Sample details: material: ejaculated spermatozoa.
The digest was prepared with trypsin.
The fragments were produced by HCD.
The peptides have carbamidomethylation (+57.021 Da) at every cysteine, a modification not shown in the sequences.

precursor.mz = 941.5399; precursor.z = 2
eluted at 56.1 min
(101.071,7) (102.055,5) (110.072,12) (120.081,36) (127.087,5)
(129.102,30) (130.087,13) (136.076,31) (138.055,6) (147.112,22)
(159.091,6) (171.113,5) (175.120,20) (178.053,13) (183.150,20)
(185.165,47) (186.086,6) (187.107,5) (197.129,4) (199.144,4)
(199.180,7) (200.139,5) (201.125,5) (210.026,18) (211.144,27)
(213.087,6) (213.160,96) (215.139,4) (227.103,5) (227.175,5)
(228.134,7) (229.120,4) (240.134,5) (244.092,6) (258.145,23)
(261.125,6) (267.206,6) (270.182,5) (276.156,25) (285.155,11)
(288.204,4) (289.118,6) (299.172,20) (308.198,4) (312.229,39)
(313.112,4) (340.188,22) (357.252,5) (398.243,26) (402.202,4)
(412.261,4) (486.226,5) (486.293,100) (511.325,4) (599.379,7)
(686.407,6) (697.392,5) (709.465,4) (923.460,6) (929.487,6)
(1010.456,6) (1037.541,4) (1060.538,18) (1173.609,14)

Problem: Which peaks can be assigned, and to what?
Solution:
147.112,y1
276.156,y2
486.293,y4
599.379,y5
686.407,y6
929.487,y8
1060.538,y9
1173.609,y10
213.160,b2
312.229,b3
709.465,b7
129.102,y1-H2O
130.087,y1-NH3
258.145,y2-H2O
185.165,a2
171.113,int. LG
183.150,int. LP-CO
186.086,int. GQ
199.144,int. VV
200.139,int. QV-CO
201.125,int. SL
211.144,int. LP
228.134,int. QV
244.092,int. NE
270.182,int. VLG
285.155,int. GQV
299.172,int. LGQ
340.188,int. PIE
398.243,int. VLGQ
101.071,immonium Q
102.055,immonium E

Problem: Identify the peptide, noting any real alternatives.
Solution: IVVLGQVLMNESLPIEK
Conf.: almost certain, 99%

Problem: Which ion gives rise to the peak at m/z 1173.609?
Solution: The peak at m/z 1173.609 belongs to y10, i.e. the last 10 residues (LMNESLPIEK), charge 1+.

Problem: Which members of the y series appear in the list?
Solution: y1, y2, y4, y5, y6, y8, y9 and y10.